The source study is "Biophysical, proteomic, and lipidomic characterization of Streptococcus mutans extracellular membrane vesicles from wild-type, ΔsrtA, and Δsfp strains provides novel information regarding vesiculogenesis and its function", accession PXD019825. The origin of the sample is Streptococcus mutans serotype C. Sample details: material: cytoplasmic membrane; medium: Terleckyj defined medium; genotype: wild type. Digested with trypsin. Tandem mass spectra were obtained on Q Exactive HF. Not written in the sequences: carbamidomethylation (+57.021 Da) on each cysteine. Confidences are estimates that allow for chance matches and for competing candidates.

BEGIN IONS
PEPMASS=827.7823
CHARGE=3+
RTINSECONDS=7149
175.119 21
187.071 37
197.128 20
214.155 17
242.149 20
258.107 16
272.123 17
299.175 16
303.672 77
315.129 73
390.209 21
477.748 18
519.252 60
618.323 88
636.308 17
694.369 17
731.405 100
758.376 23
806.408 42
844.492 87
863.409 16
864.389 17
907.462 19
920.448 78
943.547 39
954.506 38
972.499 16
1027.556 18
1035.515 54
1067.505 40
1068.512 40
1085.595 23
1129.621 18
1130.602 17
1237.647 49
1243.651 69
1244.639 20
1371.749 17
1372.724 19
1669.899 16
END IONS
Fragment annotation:
ion	m/z
y1	175.12
b2	187.07
internal-QL-CO	214.16
internal-QL	242.15
internal-EQ	258.11
internal-EAA	272.12
b3	315.13
y3	390.21
y4	519.25
y5	618.32
y6	731.41
y7	844.49
y8	943.55
y19++	1027.56
y10	1129.62
y11	1243.65
y12	1371.75
y15	1669.90
Best hit: GEQLEAAINALKNGEVLLVENTR
Conf.: 0.99
Alternative assignments: -
Modifications: none | Formula: C106H181N31O37 | Monoisotopic mass: 2480.3235 Da | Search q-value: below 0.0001 | Protein match: Phosphoglycerate kinase (pgk, Q8DVV2) | Protein positions: 97-119 | Organism: Streptococcus mutans | Residues the ladder does not order: G1-E2, E5-I8, N9-L11, G14-E15, N21-T22